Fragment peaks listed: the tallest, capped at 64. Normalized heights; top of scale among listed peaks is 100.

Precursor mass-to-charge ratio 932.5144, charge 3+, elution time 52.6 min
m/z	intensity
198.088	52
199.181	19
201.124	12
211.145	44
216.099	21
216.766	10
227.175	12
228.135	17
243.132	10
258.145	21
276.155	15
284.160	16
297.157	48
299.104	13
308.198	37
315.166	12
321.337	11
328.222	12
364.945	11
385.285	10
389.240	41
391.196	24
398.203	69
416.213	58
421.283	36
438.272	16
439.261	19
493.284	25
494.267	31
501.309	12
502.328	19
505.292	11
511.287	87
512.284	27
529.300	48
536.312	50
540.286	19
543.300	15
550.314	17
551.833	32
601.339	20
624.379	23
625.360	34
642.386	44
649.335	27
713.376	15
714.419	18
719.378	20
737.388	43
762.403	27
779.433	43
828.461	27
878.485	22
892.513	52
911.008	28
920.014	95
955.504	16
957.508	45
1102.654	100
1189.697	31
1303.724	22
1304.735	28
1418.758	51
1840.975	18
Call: [+57.0215]-GTVTLLWEPPLIDGGSPIINYIIEK - favoured
Fragment ions:
| m/z | ion |
|---|---|
| 198.09 | b2-H2O |
| 199.18 | LL-CO internal |
| 201.12 | TV internal |
| 211.15 | PL internal |
| 216.10 | b2 |
| 227.18 | LL internal |
| 228.14 | IN internal |
| 243.13 | IE internal |
| 258.15 | y2-H2O |
| 276.16 | y2 |
| 297.16 | b3-H2O |
| 308.20 | PPL internal |
| 315.17 | b3 |
| 328.22 | TLL internal |
| 389.24 | y3 |
| 391.20 | INY internal |
| 398.20 | b4-H2O |
| 416.21 | b4 |
| 421.28 | PPLI internal |
| 438.27 | PIIN internal |
| 501.31 | a5 |
| 502.33 | y4 |
| 511.29 | b5-H2O |
| 529.30 | b5 |
| 536.31 | PPLID internal |
| 551.83 | y9^2 |
| 601.34 | PIINY internal |
| 624.38 | b6-H2O |
| 642.39 | b6 |
| 714.42 | PIINYI internal |
| 762.40 | y6-NH3 |
| 779.43 | y6 |
| 828.46 | b7 |
| 892.51 | y7 |
| 911.01 | y17-H2O^2 |
| 920.01 | y17^2 |
| 957.51 | b8 |
| 1102.65 | y9 |
| 1189.70 | y10 |
| 1303.72 | y12 |
| 1304.74 | y12 M+1 |
| 1418.76 | y13 |

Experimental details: The sample was taken from Sus scrofa domesticus. Digestion: trypsin. Mass spectrometer Q Exactive HF, fragmentation HCD.